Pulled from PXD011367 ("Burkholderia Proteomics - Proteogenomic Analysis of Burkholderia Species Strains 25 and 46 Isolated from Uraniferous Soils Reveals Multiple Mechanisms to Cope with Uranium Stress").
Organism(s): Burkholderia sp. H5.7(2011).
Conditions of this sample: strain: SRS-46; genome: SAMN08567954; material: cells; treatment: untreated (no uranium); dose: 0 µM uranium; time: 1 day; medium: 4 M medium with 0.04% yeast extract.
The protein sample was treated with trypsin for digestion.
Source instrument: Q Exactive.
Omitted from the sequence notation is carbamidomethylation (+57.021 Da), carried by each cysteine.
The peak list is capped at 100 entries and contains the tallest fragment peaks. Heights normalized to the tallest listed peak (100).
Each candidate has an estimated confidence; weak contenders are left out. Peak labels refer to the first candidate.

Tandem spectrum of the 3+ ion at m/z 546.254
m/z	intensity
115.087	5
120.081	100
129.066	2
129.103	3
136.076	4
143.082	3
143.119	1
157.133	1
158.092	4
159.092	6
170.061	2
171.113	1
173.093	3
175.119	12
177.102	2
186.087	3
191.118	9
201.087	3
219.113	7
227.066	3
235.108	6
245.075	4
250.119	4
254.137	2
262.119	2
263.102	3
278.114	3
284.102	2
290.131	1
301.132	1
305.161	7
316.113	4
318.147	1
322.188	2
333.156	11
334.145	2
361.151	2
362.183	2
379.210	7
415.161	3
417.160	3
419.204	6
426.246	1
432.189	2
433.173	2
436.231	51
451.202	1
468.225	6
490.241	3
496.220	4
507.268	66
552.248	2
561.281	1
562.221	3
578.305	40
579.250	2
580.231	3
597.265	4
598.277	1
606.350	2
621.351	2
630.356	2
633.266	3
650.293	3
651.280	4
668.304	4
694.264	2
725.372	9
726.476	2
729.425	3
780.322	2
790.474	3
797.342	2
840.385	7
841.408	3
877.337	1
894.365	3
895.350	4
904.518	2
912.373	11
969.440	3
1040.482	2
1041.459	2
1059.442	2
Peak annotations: y1 175.119, y2 322.188, y3 379.210, y4 436.231, y5 507.268, y5(2+) 254.137, y6 578.305, y7 725.372, y9 969.440, y10 1040.482, b2 219.113, b3 333.156, b4 496.220, b5 597.265, b6 668.304, b7 797.342, b8 912.373, b9 1059.442, y1-17 158.092, y3-17 362.183, y4-17 419.204, y5-17 490.241, y6-17 561.281, b5-18 579.250, b6-18 650.293, b6-17 651.280, b7-17 780.322, b8-18 894.365, b8-17 895.350, a2 191.118, a3 305.161, a4 468.225, int AA-28 115.087, int AG 129.066, int AA 143.082, int TA 173.093, int AN 186.087, int AE 201.087, int ED-18 227.066, int DF-28 235.108, int ED 245.075, int NY-28 250.119, int GGF 262.119, int DF 263.102, int NY 278.114, int AED 316.113, int TAED 417.160, F immonium 120.081, Y immonium 136.076
Sequence: FANYTAEDFAAGGFR - firm
PTMs: none; Monoisotopic mass: 1635.7318 Da; Share of listed intensity explained: 86%; Backbone bonds with an ion: 13 of 14; Precursor neutral mass: 1635.740 Da; Residues the ladder does not order: F1-A2